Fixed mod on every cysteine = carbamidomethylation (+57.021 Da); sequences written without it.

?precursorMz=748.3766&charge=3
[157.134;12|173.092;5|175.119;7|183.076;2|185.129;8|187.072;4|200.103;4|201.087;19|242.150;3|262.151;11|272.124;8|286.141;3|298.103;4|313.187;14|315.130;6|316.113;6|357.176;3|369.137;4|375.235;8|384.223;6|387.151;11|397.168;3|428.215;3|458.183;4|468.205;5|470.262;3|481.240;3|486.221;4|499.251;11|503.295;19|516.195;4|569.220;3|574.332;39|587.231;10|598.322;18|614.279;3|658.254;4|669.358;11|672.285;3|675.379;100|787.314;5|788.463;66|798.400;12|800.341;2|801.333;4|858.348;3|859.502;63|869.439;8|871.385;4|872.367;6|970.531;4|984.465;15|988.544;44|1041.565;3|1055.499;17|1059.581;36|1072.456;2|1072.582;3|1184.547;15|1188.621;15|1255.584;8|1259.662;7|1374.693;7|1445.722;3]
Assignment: ALQADVAEADAEAEAITAQLSR (near certain, 99%)
Formula: C93H155N27O37
Mass error: +0.1 ppm
Bonds covered: 20 of 21
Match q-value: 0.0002
From protein: Epidermal growth factor receptor substrate 15-like 1 (LOC113501223, A0A7E5WBN4)
Location: 534-555
Peak identities:
[157.134;12 = a2|173.092;5 = int(TA)|175.119;7 = y1|183.076;2 = int(AE-H2O)|185.129;8 = b2|187.072;4 = int(AD)|200.103;4 = int(QA)|201.087;19 = int(AE)|242.150;3 = int(LQ)|262.151;11 = y2|272.124;8 = int(AEA)|286.141;3 = int(ADV)|298.103;4 = int(EAD-H2O)|313.187;14 = b3|315.130;6 = int(QAD)|316.113;6 = int(EAD)|357.176;3 = int(ADVA)|369.137;4 = ?|375.235;8 = y3|384.223;6 = b4|387.151;11 = int(AEAD)|397.168;3 = ?|428.215;3 = int(LQAD)|458.183;4 = ?|468.205;5 = ?|470.262;3 = ?|481.240;3 = b5-H2O|486.221;4 = ?|499.251;11 = b5|503.295;19 = y4|516.195;4 = ?|569.220;3 = ?|574.332;39 = y5|587.231;10 = ?|598.322;18 = b6|614.279;3 = ?|658.254;4 = ?|669.358;11 = b7|672.285;3 = ?|675.379;100 = y6|787.314;5 = ?|788.463;66 = y7|798.400;12 = b8|800.341;2 = ?|801.333;4 = ?|858.348;3 = ?|859.502;63 = y8|869.439;8 = b9|871.385;4 = ?|872.367;6 = ?|970.531;4 = y9-H2O|984.465;15 = b10|988.544;44 = y9|1041.565;3 = y10-H2O|1055.499;17 = b11|1059.581;36 = y10|1072.456;2 = ?|1072.582;3 = ?|1184.547;15 = b12|1188.621;15 = y11|1255.584;8 = b13|1259.662;7 = y12|1374.693;7 = y13|1445.722;3 = y14]

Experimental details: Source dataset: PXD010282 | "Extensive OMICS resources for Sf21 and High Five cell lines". The study's record names Spodoptera frugiperda and Trichoplusia ni. Experimental condition: strain: High Five; material: cells; extract: tryptic peptides, high pH reversed-phase prefractionated; method: MaxQuant Andromeda peak list, HCD FTMS. Digested with trypsin. The peak lists were processed by MaxQuant, which moves fragments of known charge to their 1+ m/z.